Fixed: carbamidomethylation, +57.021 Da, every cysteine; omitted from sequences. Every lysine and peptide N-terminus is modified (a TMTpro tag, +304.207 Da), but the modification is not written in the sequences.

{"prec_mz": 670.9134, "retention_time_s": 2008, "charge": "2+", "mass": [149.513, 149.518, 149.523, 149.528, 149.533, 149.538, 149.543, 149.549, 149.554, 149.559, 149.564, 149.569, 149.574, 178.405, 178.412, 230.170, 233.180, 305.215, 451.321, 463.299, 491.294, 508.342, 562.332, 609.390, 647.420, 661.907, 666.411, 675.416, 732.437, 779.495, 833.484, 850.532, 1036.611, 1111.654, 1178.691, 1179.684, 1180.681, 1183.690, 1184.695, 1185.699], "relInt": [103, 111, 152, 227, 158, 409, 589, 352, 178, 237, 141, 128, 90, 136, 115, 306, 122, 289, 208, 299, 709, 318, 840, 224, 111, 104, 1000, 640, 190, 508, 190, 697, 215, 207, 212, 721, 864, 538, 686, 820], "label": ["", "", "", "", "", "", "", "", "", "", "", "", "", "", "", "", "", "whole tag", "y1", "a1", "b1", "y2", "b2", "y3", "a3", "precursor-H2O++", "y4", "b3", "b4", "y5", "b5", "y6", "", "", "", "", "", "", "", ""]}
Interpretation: WAIGTGK - 0.99
Calculated mass: 1339.8109 Da | Error: +1.0 ppm | Bond coverage: 6 of 6 | Neutral mass: 1339.812 Da

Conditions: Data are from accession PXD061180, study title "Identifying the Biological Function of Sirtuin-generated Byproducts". Organism(s): Homo sapiens. Recorded for this sample: strain: HCT116; material: cell lysate; extract: soluble fraction after 48-58 °C heat gradient; multiplexed treatments: water control, O-acetyl-ADP-ribose, ADP-ribose, nicotinamide, NAD, AMP (1 mM each). The digesting enzyme was trypsin. Acquisition details: instrument Orbitrap Fusion Lumos, fragmentation HCD.